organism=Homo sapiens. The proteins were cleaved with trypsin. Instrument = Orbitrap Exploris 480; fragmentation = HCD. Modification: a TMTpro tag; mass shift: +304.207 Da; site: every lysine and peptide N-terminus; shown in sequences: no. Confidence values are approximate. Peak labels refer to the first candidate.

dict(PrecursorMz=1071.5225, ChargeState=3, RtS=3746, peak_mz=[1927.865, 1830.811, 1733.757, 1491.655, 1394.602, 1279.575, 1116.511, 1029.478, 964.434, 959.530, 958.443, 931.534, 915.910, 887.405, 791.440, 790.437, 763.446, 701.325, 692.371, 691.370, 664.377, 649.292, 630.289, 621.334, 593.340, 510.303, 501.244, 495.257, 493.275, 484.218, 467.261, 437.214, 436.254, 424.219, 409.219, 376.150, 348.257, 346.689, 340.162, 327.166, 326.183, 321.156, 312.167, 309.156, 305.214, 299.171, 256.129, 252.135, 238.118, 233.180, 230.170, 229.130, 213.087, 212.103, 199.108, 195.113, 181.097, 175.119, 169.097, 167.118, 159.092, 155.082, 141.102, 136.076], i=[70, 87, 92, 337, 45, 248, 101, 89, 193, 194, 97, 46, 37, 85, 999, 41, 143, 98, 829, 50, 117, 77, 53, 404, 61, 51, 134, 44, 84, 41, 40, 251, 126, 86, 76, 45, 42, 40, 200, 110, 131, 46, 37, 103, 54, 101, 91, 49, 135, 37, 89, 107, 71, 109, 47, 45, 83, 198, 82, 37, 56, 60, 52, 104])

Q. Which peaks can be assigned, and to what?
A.
136.076,imm. Y
141.102,internal-PA-28
155.082,internal-PG
159.092,imm. W
167.118,internal-PP-28
169.097,internal-PA
175.119,y1
181.097,internal-PT-18
195.113,internal-PP
199.108,internal-PT
212.103,internal-PGG
213.087,internal-PD
238.118,internal-PTG-18
252.135,internal-PPG
256.129,internal-PTG
299.171,internal-QAV
305.214,cleaved tag
309.156,internal-PPGG
321.156,y2-17
327.166,internal-APTG
340.162,internal-PGGQ
376.150,internal-PDY
424.219,internal-PAPTG
436.254,b1
437.214,internal-PPGGQ
484.218,y3-17
493.275,b2
495.257,internal-PAPTGA
501.244,y3
593.340,a3
621.334,b3
630.289,y4
664.377,a4
692.371,b4
701.325,y5
763.446,a5
791.440,b5
887.405,y6
915.910,y16^2
931.534,a7
958.443,y7
959.530,b7
964.434,y17^2
1029.478,y8
1116.511,y9
1279.575,y10
1394.602,y11
1491.655,y12
1733.757,y15
1830.811,y16
1927.865,y17

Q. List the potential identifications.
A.
#1 MGQAVPAPTGAPPGGQPDYSAAWAEYYR [0.99]